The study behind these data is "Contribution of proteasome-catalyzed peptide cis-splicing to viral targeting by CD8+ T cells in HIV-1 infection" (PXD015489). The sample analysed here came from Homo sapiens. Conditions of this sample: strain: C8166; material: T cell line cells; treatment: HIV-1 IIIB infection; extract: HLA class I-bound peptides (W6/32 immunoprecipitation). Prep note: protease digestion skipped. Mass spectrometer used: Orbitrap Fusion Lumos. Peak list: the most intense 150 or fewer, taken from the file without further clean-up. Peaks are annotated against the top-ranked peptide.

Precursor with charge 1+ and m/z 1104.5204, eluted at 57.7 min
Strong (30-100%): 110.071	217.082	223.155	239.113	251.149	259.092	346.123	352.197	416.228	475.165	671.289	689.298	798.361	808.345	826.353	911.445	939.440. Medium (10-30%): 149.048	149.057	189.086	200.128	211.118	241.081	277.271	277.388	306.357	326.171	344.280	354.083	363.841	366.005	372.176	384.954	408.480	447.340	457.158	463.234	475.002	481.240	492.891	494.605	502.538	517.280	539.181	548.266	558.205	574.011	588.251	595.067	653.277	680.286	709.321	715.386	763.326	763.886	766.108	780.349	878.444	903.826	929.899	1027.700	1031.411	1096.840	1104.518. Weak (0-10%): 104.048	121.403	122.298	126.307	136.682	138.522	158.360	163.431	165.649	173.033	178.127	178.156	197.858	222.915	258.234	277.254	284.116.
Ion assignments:
110.071  imm(H)
189.086  a2+
217.082  b2+
346.123  b3+
352.197  LTH internal
372.176  EEL internal
416.228  y3+
457.158  b4-H2O+
475.165  b4+
481.240  ELTH internal
517.280  y4+
588.251  b5+
671.289  b6-H2O+
689.298  b6+
798.361  a7+
808.345  b7-H2O+
826.353  b7+
911.445  a8+
939.440  b8+
1104.518  precursor+
Rank 1: SEEELTHIF
Conf.: very high
Mods: none
Molecular formula: C49H73N11O18
Precursor mass error: -0.3 ppm
Intensity explained: 49%
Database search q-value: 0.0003
Observed mass: 1103.513 Da
Order taken from the database: S1-E2